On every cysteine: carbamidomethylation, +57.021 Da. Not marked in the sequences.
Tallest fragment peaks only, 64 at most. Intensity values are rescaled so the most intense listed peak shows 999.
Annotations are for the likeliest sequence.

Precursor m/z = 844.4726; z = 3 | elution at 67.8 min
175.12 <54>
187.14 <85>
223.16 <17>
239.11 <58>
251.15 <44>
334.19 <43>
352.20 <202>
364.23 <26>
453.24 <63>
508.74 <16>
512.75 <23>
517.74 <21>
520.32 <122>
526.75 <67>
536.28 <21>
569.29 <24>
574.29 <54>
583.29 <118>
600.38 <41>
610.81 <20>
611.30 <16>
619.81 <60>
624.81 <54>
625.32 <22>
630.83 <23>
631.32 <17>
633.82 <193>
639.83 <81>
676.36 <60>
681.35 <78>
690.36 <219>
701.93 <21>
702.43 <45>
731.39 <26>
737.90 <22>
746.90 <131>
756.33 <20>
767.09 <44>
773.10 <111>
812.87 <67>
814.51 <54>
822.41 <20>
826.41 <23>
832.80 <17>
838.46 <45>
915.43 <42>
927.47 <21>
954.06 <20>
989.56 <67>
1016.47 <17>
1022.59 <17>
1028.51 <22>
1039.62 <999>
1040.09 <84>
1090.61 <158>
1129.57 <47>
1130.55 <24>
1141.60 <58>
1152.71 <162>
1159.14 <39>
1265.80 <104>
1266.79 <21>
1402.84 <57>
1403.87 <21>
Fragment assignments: 175.12: y1 +R, 600.38: y5, 814.51: y7 +TL, 1039.62: y9 +PQ, 520.32: y9^2, 1152.71: y10 +I, 1265.80: y11 +L, 1402.84: y12 +H, 701.93: y12^2, 954.06: y16^2, 989.56: y17^2 +A, 1040.09: y18^2 +T, 1090.61: y19^2 +T, 1159.14: y20^2 +H, 773.10: y20^3, 352.20: b3 +TLH, 453.24: b4 +T, 826.41: b8, 1016.47: b9 +W(kyn), 508.74: b9^2, 1129.57: b10 +L, 633.82: b11^2 +H, 690.36: b12^2 +L, 746.90: b13^2 +I, 1022.59: y9-NH3, 334.19: b3-H2O, 536.28: b5-H2O, 624.81: b11-H2O^2, 681.35: b12-H2O^2, 737.90: b13-H2O^2, 187.14: a2, 838.46: precursor-H2O^3, 223.16: internal-LH-CO, 239.11: internal-HT, 251.15: internal-LH, 364.23: internal-LHL
Suggested sequence: TLHTTASNW(kyn)LHLIPQTLSPLKR (confidence 90%)
Mods: oxidation to kynurenine on W9
Chemical formula: C114H187N33O32
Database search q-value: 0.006
Measured neutral mass: 2530.396 Da
Residues the ladder does not order: T1-L2, S7-N8, P14-Q15, T16-L17, S18-K21

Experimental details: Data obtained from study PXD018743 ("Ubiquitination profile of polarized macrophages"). Organism of origin: Mus musculus. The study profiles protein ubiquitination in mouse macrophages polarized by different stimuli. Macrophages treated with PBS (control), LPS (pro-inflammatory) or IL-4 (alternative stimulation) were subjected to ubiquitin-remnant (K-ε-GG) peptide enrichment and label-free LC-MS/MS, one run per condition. The digestion used trypsin. The peptide ions were fragmented by HCD; the mass spectrometer was Q Exactive.